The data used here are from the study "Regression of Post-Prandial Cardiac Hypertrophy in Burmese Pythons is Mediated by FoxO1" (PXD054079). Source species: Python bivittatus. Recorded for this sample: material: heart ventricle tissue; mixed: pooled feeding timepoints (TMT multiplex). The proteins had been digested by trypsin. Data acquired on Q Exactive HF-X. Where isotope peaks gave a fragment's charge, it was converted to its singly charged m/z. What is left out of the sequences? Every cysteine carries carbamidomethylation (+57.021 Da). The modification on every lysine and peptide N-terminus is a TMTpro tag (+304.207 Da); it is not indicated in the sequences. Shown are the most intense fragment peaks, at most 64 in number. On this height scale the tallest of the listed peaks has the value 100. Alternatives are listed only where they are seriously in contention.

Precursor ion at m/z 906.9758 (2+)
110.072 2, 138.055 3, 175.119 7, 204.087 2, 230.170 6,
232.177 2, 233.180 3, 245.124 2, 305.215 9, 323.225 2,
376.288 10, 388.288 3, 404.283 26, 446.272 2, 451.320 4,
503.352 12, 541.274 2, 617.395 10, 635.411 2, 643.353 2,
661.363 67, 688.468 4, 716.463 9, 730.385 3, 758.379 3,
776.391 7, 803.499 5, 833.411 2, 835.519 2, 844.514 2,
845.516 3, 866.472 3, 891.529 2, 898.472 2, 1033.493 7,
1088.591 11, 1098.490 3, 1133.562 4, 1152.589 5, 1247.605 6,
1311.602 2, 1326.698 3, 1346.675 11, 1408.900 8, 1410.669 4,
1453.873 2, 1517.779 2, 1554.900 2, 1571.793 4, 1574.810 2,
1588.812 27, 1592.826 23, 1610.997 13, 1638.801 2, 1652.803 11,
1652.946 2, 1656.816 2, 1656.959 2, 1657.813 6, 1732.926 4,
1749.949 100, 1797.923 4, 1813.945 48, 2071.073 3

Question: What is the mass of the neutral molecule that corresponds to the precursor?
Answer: 1811.937 Da, found by subtracting 1.00728 from the m/z and multiplying the difference by 2.

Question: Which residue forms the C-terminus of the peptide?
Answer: R (arginine).

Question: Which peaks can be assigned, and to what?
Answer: [(175.119, "y1"), (446.272, "y4"), (661.363, "y7"), (776.391, "y8"), (404.283, "b1"), (503.352, "b2"), (617.395, "b3"), (716.463, "b4"), (803.499, "b5"), (1152.589, "b8"), (245.124, "y2-NH3"), (643.353, "y7-H2O"), (758.379, "y8-H2O"), (1033.493, "y11-CH4SO"), (1088.591, "b8-CH4SO"), (376.288, "a1"), (688.468, "a4"), (305.215, "cleaved tag")]

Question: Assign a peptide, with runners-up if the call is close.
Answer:
1. VVNVSSM(+15.99)N(+0.98)GASALSR (prob. 99%)

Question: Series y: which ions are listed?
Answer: y1, y4, y7 and y8.

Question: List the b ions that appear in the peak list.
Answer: b1, b2, b3, b4, b5 and b8.

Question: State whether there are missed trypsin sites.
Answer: No.